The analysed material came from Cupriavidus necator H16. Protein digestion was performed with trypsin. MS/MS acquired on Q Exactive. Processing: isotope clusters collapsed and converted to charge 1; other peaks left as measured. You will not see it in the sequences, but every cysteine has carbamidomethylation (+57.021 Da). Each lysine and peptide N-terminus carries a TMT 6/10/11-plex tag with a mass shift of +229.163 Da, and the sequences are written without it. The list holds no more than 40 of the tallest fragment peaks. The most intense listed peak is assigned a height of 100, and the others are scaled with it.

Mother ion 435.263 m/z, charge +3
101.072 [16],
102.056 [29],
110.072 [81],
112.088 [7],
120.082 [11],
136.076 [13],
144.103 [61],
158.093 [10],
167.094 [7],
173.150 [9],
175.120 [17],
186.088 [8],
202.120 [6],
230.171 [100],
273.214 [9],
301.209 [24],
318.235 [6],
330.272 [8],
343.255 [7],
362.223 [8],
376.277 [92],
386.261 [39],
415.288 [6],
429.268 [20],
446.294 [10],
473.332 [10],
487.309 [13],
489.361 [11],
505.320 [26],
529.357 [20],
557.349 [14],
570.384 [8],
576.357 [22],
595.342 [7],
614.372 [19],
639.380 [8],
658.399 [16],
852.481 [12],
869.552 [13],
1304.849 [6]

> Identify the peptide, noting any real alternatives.
AQQSGNLK
Conf.: 98%

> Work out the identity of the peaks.
376.277 y(1), 489.361 y(2), 301.209 b(1), 429.268 b(2), 273.214 a(1), 101.072 imm(Q), 230.171 tag ion

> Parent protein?
DUF3300 domain-containing protein (H16_A1272, Q0KC59), residues 148 to 155.